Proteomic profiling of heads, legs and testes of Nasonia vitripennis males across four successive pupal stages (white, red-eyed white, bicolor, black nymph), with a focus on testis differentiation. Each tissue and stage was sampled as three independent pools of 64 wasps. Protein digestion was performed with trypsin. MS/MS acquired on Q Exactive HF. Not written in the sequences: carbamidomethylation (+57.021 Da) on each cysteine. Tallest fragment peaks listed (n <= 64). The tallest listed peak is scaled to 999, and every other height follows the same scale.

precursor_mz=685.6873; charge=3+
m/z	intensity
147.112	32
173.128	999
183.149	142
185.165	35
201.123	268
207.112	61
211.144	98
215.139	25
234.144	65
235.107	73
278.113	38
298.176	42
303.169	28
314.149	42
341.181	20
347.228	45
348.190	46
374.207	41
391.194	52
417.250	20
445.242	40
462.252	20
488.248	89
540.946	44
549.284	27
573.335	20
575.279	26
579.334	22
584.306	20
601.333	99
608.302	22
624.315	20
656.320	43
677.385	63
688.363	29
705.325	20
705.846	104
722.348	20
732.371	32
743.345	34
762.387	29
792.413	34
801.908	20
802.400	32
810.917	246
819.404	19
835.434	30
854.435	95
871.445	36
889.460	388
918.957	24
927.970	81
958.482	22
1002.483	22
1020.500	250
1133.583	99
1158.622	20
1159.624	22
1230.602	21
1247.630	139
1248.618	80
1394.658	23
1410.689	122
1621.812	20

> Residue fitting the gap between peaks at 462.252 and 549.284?
Subtraction gives 87.032, which matches the residue mass of serine (S) (87.032).

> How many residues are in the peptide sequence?
It contains 18 residues.

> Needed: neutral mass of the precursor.
Mass (neutral) 2054.040 Da, computed as (m/z − 1.00728) × 3.

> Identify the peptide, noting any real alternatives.
- SIFSPIYNIMPDKSDLSK: very high, 99%

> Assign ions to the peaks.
{"y1": 147.112, "y2": 234.144, "y3": 347.228, "y4": 462.252, "y5": 549.284, "y6": 677.385, "y7": 792.413, "y8": 889.460, "y8^2": 445.242, "y9": 1020.500, "y10": 1133.583, "y11": 1247.630, "y11^2": 624.315, "y12": 1410.689, "y12^2": 705.846, "y13^2": 762.387, "y14^2": 810.917, "y15^2": 854.435, "y16^2": 927.970, "b2": 201.123, "b3": 348.190, "y8-H2O": 871.445, "y9-H2O": 1002.483, "y11-NH3": 1230.602, "y14-H2O^2": 801.908, "y14-NH3^2": 802.400, "y16-H2O^2": 918.957, "a2": 173.128, "int PI-CO": 183.149, "int FS-CO": 207.112, "int PI": 211.144, "int FS": 235.107, "int YN": 278.113, "int SPI": 298.176, "int PDK": 341.181, "int PIY": 374.207, "int IYN": 391.194, "int PIYN": 488.248, "int PIYNI": 601.333, "int PDKSDL": 656.320, "int PIYNIM": 732.371}

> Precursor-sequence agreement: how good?
Computed m/z 685.6871, giving +0.3 ppm error.